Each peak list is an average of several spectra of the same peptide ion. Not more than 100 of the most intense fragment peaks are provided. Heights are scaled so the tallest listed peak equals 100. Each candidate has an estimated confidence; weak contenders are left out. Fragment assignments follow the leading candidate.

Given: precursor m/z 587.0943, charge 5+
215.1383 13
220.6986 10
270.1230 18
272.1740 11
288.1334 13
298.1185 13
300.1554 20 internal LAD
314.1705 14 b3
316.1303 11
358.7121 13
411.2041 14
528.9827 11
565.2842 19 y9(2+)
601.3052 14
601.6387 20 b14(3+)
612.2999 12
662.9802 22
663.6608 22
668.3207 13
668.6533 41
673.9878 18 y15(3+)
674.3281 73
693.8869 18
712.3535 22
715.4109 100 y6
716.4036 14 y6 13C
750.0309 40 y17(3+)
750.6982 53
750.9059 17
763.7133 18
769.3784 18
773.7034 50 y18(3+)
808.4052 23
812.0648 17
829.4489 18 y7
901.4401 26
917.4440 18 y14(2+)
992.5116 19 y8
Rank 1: ALEWLADIWW[Oxidation]DDK[Oxidation]KHYNPSLKDR
Probability correct: 60%
Runners-up: ALEW[Oxidation]LADIWWDDK[Oxidation]KHYNPSLKDR (15%); ALEWLADIWWDDK[Oxidation]KH[Oxidation]YNPSLKDR (10%); ALEWLADIW[Oxidation]WDDK[Oxidation]KHYNPSLKDR (5%)
Positional isomers that this scan does not fully resolve.

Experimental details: Precursors were fragmented using HCD.